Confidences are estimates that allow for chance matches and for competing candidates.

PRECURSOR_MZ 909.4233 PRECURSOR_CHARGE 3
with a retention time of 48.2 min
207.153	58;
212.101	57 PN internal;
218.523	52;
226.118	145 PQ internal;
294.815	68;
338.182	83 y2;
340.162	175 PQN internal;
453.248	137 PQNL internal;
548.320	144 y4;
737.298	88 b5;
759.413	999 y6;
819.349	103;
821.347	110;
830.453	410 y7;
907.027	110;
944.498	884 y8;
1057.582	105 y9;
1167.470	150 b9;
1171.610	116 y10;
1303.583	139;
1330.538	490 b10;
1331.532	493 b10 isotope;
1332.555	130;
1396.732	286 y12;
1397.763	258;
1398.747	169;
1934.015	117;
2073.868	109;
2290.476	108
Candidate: (+57.02)-HYYTDQSSQYPQNLNAPNPLYR (0.15); else H(+57.02)YYTDQSSQYPQNLNAPNPLYR (0.15)

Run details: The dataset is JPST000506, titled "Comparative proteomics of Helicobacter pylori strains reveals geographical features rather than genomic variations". Proteolytic enzyme: trypsin.